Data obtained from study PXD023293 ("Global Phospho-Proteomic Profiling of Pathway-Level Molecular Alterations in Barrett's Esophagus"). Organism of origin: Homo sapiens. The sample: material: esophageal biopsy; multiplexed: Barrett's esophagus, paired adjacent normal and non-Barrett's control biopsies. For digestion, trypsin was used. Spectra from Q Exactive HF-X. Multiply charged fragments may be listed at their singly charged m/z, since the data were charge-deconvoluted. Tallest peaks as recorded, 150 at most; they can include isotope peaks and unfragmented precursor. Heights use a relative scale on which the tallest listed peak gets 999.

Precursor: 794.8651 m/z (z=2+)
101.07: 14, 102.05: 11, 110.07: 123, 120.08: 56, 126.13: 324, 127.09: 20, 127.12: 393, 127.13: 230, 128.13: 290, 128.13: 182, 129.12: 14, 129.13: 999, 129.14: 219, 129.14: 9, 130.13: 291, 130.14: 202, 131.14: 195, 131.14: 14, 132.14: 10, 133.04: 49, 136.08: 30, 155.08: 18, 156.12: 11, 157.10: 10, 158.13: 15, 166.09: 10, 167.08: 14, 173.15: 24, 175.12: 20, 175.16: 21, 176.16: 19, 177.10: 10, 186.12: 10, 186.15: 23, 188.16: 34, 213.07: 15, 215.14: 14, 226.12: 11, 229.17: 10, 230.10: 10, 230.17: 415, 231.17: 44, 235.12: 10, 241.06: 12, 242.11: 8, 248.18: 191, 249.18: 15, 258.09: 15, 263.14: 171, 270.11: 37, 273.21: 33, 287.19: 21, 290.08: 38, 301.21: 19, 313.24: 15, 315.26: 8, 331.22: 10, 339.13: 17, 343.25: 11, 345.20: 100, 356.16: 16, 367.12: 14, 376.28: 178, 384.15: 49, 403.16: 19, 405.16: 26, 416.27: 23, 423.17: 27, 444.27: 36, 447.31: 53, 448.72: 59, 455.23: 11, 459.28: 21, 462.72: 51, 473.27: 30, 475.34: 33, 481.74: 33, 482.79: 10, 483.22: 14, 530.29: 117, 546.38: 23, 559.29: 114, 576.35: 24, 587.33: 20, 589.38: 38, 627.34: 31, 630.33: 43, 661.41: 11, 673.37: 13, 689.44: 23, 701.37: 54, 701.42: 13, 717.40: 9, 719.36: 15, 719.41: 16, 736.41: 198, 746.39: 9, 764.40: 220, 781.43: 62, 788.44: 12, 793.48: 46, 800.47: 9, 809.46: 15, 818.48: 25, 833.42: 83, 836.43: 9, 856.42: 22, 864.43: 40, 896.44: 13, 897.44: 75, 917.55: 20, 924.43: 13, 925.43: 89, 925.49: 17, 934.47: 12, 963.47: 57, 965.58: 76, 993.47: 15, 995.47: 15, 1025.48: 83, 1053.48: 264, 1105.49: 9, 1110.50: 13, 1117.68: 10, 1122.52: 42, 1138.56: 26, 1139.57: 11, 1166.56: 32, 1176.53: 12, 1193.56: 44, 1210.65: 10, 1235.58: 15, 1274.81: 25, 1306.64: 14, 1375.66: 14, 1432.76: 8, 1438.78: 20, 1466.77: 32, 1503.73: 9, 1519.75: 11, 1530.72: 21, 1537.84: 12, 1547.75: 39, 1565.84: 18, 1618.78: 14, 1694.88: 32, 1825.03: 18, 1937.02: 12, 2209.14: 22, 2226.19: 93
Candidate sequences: {"(tmt)-GWGPHC(cam)EIC(cam)PF": "confident, 99%"}
Mods: a TMT 6/10/11-plex tag on the N-terminus, carbamidomethylation on C6 and carbamidomethylation on C9; Mass error: -0.6 ppm; Explained intensity: 63%; Bond coverage: 10 of 10; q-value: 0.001; Neutral mass: 1587.716 Da; Peptide ends: one end was not made by the enzyme
Peak annotations: 129.13 (tag reporter), 230.17 (whole tag), 127.12 (tag reporter), 126.13 (tag reporter), 130.13 (tag reporter), 128.13 (tag reporter), 1053.48 (b7+), 127.13 (tag reporter), 764.40 (b5+), 129.14 (tag reporter), 130.14 (tag reporter), 736.41 (a5+), 131.14 (tag reporter), 128.13 (tag reporter), 263.14 (y2+), 110.07 (Imm-H), 530.29 (b3+), 1025.48 (a7+), 120.08 (Imm-F), 462.72 (b6++), 133.04 (Imm-C(cam)), 231.17 (whole tag isotope), 1166.56 (b8+), 627.34 (b4+), 473.27 (b2+), 423.17 (y3+), 405.16 (y3-H2O+), 1138.56 (a8+), 287.19 (b1+), 403.16 (int. C(cam)EI), 131.14 (tag reporter), 896.44 (a6+), 924.43 (b6+), 1139.57 (a8+ isotope), 102.05 (Imm-E), 132.14 (tag reporter isotope), 166.09 (y1+), 129.14 (tag reporter), 746.39 (b5-H2O+)